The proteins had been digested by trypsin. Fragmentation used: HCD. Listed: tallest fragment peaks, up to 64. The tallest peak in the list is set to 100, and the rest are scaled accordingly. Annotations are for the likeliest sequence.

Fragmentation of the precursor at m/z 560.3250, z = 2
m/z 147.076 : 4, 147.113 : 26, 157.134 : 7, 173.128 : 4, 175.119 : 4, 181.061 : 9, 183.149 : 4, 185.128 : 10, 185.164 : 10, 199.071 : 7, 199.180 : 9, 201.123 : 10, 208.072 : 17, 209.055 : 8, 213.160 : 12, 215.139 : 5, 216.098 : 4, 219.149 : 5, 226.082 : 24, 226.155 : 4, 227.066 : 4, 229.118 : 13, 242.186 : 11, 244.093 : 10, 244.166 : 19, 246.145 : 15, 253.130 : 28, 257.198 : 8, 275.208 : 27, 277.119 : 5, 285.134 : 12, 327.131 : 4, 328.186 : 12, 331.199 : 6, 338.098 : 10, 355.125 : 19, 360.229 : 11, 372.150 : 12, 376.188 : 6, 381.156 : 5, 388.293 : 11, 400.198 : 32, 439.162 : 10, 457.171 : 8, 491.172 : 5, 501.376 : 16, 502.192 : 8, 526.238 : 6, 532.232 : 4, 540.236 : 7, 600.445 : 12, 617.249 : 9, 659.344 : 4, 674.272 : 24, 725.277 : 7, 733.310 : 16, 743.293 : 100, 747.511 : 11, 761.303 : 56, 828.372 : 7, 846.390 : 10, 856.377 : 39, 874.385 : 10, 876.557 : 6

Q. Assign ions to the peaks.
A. 147.11 y1; 275.21 y2; 388.29 y3; 501.38 y4; 600.45 y5; 747.51 y6; 876.56 y7; 244.09 b2; 257.20 y2-H2O; 226.08 b2-H2O; 227.07 b2-NH3; 355.13 b3-H2O; 502.19 b4-H2O; 216.10 a2; 360.23 int FVL; 376.19 int EFV

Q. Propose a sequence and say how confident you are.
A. ENEFVLIKK (95%)

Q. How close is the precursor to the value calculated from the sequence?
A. Theoretical m/z 560.3241; mass error +1.7 ppm.

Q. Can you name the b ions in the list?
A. b2.

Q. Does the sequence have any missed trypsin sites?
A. 1 missed: after K8.